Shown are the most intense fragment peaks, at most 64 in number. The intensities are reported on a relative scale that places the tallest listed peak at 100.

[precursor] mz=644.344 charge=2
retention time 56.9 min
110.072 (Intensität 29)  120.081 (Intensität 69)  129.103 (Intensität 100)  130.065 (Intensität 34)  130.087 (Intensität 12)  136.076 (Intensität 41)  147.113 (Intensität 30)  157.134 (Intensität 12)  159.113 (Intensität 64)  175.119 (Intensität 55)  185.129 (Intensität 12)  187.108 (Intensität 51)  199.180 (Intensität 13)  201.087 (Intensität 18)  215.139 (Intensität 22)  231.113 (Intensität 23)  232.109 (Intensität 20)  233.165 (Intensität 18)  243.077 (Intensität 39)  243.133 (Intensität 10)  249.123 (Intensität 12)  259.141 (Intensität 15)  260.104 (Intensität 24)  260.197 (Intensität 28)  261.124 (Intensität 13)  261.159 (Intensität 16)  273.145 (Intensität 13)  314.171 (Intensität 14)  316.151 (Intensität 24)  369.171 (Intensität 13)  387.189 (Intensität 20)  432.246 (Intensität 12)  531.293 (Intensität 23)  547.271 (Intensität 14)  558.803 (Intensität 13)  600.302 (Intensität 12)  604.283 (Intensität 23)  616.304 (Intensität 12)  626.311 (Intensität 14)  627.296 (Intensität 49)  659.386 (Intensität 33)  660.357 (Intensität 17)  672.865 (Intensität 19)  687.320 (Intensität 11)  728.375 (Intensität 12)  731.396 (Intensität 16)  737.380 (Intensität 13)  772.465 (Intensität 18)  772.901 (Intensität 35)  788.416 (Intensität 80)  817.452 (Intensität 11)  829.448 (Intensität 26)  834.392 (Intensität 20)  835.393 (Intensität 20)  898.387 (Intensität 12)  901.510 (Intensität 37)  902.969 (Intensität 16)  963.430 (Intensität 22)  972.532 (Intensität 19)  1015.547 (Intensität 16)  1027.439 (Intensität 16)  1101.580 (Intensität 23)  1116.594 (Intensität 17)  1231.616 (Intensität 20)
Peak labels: 147.11 = y(1) +K | 260.20 = y(2) +L | 432.25 = y(4) +GD | 547.27 = y(5) +D | 660.36 = y(6) +L | 731.40 = y(7) +A | 788.42 = y(8) +G | 972.53 = y(10) +AL | 1101.58 = y(11) +E | 187.11 = b(2) +SV | 316.15 = b(3) +E | 387.19 = b(4) +A | 129.10 = y(1)-H2O | 130.09 = y(1)-NH3 | 159.11 = a(2) | 314.17 = int. EAL
Sequence: SVEALGALDGDLK, probability 99%
PTMs: none | Calculated monoisotopic mass: 1286.6718 Da | Intensity explained: 33% | Bonds covered: 10 of 12 | From protein: creatine kinase (ckbb, Q8AY63) | Protein's organism: Danio rerio | Precursor neutral mass: 1286.673 Da | Cleavage: one end was not made by the enzyme | Residues the ladder does not order: S1-V2, G10-D11

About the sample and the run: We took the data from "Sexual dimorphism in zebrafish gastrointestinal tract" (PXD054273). Material from Danio rerio was analysed. Recorded for this sample: material: gastrointestinal tract. Proteins were cut into peptides with trypsin. Instrument and fragmentation method: Q Exactive HF, HCD.